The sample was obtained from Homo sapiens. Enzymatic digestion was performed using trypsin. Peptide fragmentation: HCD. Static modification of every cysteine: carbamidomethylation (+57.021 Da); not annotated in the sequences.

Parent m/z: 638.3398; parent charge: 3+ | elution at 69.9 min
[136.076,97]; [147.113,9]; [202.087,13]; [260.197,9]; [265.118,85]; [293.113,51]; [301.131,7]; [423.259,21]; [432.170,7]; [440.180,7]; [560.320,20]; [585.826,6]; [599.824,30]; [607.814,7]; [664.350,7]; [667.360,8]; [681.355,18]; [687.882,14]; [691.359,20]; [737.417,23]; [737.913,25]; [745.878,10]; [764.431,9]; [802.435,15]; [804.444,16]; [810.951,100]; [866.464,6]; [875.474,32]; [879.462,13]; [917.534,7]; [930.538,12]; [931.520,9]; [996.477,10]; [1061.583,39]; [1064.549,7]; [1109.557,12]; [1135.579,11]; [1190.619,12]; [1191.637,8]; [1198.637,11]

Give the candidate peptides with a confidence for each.
* YEFVTREALLMHYLK (prob. 99%)

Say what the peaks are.
- Y immonium, 136.076
- y1, 147.113
- y2, 260.197
- a2, 265.118
- b2, 293.113
- int(HY), 301.131
- y3, 423.259
- int(MHY), 432.170
- b3, 440.180
- y4, 560.320
- y11++, 687.882
- y5, 691.359
- y12++, 737.417
- y12++ iso1, 737.913
- b12++, 745.878
- y13-NH3++, 802.435
- y6, 804.444
- y13++, 810.951
- y14-H2O++, 866.464
- y14++, 875.474
- y7, 917.534
- b8, 996.477
- b9, 1109.557

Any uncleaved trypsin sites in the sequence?
The missed-cleavage count is 1, with no cut after R6.